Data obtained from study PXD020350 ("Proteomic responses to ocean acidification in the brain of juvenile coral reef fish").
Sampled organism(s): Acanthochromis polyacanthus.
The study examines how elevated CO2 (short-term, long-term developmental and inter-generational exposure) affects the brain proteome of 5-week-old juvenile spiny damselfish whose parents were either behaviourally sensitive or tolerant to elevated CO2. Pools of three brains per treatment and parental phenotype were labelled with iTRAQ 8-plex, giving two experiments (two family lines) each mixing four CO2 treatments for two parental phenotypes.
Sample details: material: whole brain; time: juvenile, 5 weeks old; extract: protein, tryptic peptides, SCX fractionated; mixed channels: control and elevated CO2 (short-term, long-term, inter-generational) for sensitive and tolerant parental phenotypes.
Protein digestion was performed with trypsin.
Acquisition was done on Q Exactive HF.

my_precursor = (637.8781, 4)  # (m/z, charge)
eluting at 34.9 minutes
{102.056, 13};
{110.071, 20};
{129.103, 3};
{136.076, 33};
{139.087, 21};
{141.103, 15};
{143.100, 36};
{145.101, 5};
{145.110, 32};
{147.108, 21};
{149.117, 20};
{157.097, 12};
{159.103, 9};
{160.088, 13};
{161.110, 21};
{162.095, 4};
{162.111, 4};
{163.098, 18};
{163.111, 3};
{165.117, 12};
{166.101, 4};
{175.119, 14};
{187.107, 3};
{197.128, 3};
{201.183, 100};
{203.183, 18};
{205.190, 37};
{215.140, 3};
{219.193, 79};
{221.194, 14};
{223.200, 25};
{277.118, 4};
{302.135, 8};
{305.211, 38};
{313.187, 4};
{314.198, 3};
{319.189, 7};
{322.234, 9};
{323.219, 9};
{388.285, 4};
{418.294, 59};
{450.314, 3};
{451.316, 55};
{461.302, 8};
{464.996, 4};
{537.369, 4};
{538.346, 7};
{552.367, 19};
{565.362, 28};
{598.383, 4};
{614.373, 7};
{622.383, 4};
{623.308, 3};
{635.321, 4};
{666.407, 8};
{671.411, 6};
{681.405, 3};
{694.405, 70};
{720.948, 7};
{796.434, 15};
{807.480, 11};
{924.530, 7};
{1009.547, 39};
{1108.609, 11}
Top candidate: [iTRAQ8plex]-LFEISDVVLK[iTRAQ8plex]DETK[iTRAQ8plex] (confidence 0.99)
Modified residues: an iTRAQ 8-plex tag on the N-terminus, an iTRAQ 8-plex tag on K10 and an iTRAQ 8-plex tag on K14
Mass error: -3.7 ppm
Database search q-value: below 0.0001
Observed mass: 2547.483 Da
Stretches of unproven order: S5-D6, L9-K10
Peak identities: 102.056 [Imm-E]; 302.135 [int SDV]; 305.211 [cleaved tag]; 418.294 [b(1)]; 451.316 [y(1)]; 537.369 [a(2)]; 552.367 [y(2)]; 565.362 [b(2)]; 666.407 [a(3)]; 671.411 [y(6)²⁺]; 681.405 [y(3)]; 694.405 [b(3)]; 720.948 [y(7)²⁺]; 796.434 [y(4)]; 807.480 [b(4)]; 1009.547 [b(6)]; 1108.609 [b(7)]